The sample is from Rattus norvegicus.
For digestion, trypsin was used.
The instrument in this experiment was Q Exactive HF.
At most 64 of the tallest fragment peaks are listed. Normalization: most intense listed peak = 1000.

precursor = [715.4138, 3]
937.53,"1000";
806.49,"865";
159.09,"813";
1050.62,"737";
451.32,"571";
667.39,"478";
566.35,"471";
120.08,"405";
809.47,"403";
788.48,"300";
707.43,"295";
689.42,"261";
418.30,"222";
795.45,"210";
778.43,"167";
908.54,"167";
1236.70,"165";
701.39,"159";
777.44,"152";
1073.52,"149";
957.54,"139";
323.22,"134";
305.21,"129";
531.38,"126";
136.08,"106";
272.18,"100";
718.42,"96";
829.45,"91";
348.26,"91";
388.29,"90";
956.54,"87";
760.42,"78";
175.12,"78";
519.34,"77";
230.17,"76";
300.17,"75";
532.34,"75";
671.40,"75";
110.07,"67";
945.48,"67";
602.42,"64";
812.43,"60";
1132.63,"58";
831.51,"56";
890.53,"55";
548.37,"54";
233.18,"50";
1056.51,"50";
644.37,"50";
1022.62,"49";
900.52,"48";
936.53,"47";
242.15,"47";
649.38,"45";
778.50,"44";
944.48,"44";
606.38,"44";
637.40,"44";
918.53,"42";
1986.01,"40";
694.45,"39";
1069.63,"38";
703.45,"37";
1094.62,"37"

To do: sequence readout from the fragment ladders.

Precursor m/z = 715.4138, charge = 3+, neutral mass = 2143.220 Da.

Beginning at water plus a proton (19.018), read the y ions from the C-terminus:
y1 451.32: +432.30 = K(+304.21)
y2 566.35: +115.03 = perhaps D
y3 667.39: +101.04 = T
y4 795.45: +128.06 = Q
y5 908.54: +113.09 = L/I
y6 1094.62: +186.08 = W
Final y -> MH+: 1049.61 = a stretch of undetermined residues

From the N-terminus, the b series, with one proton (1.007) as its origin:
b1 418.30: +417.29 = L/I with the terminal +304.21
b2 519.34: +101.04 = T
b3 606.38: +87.04 = S
b4 707.43: +101.05 = T
b5 806.49: +99.06 = V
b6 937.53: +131.04 = M
b7 1050.62: +113.09 = L/I
b8 1236.70: +186.08 = W

These steps get as far as (+304.21)-LTSTVMLWLQT[115.03]K(+304.21), leaving the gaps open. L = Leu or Ile.

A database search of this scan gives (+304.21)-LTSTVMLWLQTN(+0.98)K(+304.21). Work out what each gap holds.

Gap 115.03 -> N(+0.98) (115.027)
Its calculated mass is 2143.221 Da, and the precursor gives 2143.220.

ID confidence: 99%
Annotated peaks: 451.32 is y1; 566.35 is y2; 667.39 is y3; 795.45 is y4; 908.54 is y5; 1094.62 is y6; 418.30 is b1; 519.34 is b2; 606.38 is b3; 707.43 is b4; 806.49 is b5; 937.53 is b6; 1050.62 is b7; 1236.70 is b8; 649.38 is y3-H2O; 777.44 is y4-H2O; 778.43 is y4-NH3; 890.53 is y5-H2O; 689.42 is b4-H2O; 788.48 is b5-H2O; 778.50 is a5; 1022.62 is a7; 242.15 is int LQ; 272.18 is int LW-CO; 300.17 is int LW; 159.09 is immonium W; 305.21 is tag ion